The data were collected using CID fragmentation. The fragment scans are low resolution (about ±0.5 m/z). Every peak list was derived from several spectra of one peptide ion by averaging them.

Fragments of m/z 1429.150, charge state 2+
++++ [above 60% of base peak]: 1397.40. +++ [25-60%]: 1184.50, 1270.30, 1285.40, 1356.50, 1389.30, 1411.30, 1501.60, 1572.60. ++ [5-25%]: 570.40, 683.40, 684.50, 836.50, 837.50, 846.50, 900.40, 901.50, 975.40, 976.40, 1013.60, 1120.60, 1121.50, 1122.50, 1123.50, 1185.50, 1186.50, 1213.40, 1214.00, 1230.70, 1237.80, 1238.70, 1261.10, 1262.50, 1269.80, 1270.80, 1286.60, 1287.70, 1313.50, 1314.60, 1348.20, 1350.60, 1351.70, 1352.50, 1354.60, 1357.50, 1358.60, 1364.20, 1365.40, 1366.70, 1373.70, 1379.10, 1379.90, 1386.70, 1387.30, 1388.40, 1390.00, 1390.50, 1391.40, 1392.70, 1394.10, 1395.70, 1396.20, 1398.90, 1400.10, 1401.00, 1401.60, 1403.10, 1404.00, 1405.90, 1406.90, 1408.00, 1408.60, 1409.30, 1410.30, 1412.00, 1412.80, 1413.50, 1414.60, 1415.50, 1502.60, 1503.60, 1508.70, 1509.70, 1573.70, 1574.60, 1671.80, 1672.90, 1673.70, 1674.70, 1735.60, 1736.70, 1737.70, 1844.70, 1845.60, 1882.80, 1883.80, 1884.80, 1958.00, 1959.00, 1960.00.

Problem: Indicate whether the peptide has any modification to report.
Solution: Modified: yes (oxidation on M20).

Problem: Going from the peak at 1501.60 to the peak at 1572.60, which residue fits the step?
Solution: The gap is 71.00, which matches alanine (A), residue mass 71.04.

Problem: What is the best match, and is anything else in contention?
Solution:
1. FGDIHIYEFYASTEGNIGFM[Oxidation]NYPR - 99%

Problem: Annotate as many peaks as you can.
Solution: 570.40 b5, 683.40 b6, 684.50 b6 M+1, 900.40 y7, 901.50 y7 M+1, 975.40 b8, 976.40 b8 M+1, 1122.50 b9, 1123.50 b9 M+1, 1184.50 y10, 1185.50 y10 M+1, 1269.80 y21++, 1285.40 b10, 1286.60 b10 M+1, 1313.50 y11, 1314.60 y11 M+1, 1356.50 b11, 1357.50 b11 M+1, 1414.60 y12, 1415.50 y12 M+1, 1501.60 y13, 1502.60 y13 M+1, 1572.60 y14, 1573.70 y14 M+1, 1673.70 b14, 1674.70 b14 M+1, 1735.60 y15, 1736.70 y15 M+1, 1844.70 b16, 1845.60 b16 M+1, 1882.80 y16, 1883.80 y16 M+1

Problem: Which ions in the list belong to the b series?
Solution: b5, b6, b8, b9, b10, b11, b14 and b16.